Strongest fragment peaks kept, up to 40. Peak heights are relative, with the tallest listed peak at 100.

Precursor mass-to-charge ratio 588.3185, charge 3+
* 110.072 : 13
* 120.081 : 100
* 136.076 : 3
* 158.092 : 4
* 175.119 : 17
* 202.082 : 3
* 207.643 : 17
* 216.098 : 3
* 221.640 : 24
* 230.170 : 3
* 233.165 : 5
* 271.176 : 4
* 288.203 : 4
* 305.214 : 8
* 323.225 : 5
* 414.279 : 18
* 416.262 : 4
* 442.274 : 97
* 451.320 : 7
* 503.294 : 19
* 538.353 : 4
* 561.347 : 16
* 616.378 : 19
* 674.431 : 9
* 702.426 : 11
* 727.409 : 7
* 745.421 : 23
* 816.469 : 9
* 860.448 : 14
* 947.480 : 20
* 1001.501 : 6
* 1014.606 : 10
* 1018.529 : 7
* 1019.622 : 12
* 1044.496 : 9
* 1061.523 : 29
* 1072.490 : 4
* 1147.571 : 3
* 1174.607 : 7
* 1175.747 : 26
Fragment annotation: 175.119: y1 +R; 288.203: y2 +L; 416.262: y3 +Q; 503.294: y4 +S; 616.378: y5 +L; 745.421: y6 +E; 860.448: y7 +D; 947.480: y8 +S; 1061.523: y9 +N; 1174.607: y10 +L; 442.274: b1 +(tmtpro)-H; 221.640: b1(2+); 702.426: b3 +FL; 816.469: b4 +N; 1018.529: b6 +SD; 1147.571: b7 +E; 158.092: y1-NH3; 271.176: y2-NH3; 727.409: y6-H2O; 1044.496: y9-NH3; 1001.501: b6-NH3; 414.279: a1; 561.347: a2; 674.431: a3; 202.082: internal NS; 216.098: internal SQ; 110.072: immonium H; 120.081: immonium F; 305.214: cleaved tag
Leading candidate: (tmtpro)-HFLNSDELSQLR
Posterior probability: 99%
Formula: C71[13C]7H124N20[15N]2O24; Calculated monoisotopic mass: 1761.9334 Da; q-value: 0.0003; Protein match: Elongation factor Ts, mitochondrial (TSFM, A0A9F2REG5); Taxon: Python bivittatus; Measured neutral mass: 1761.934 Da; Stretches of unproven order: none

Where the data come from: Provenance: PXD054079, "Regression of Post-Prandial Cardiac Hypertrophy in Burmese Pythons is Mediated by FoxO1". The analysed material came from Python bivittatus. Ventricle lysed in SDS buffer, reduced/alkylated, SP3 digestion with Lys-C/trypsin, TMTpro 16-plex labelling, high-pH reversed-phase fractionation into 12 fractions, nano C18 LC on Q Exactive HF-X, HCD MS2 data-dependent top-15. Sample conditions: material: heart ventricle tissue; mixed: pooled feeding timepoints (TMT multiplex). For digestion, trypsin was used. The mass spectrometer used for acquisition was Q Exactive HF-X. The software merged each recognised isotope cluster into one peak at charge 1.